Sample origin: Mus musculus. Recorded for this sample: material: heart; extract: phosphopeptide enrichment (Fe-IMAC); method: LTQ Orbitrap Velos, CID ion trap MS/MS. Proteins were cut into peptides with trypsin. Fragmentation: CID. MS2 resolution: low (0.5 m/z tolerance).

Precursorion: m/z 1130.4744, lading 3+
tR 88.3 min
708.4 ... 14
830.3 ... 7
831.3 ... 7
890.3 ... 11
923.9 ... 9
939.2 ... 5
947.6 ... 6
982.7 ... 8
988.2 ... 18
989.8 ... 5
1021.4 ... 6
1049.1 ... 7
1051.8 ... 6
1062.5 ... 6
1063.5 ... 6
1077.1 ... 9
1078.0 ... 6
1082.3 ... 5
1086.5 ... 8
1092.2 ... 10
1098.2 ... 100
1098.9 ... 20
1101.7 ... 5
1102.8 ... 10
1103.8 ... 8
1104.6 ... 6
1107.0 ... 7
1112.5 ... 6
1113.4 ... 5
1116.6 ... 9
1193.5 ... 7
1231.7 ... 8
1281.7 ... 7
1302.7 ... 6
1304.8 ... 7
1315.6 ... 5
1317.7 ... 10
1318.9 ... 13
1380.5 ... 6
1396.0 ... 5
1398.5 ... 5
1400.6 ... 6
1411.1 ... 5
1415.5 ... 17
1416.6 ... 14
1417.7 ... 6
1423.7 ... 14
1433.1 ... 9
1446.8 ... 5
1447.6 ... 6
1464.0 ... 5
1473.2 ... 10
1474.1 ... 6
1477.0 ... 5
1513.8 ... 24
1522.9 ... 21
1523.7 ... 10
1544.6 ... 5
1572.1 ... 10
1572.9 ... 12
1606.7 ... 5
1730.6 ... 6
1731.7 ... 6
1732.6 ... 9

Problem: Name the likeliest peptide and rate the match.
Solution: M[Oxidation]GPFVERGPDEAIEDGEEGS[Phospho]EDDAEWVVTK
Confidence: very high
Not ruled out: none

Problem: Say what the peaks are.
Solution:
b13 2+ or y12 2+ 708.4
b15 2+ 830.3
b8 890.3
y8 947.6
b18 2+ or y17 2+ 988.2
y9 1062.5
parent-H3PO4 3+ 1098.2
b11 1231.7
b12 1302.7
y12-H3PO4 1317.7
y12 or b13 1415.5
b26-H3PO4 2+ 1423.7
b27-H3PO4 2+ 1473.2
b28-H3PO4 2+ 1522.9
b28 2+ 1572.1
y29-H3PO4 2+ or b29-H3PO4 2+ 1572.9
y15 1730.6
y15 isotope 1731.7

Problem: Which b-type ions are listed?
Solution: b8, b11, b12, b15 and b28.

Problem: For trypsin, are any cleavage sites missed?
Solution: It contains 1, located after R7.

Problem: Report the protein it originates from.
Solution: EH domain-containing protein 2 (Ehd2, Q8BH64), residues 419 to 448.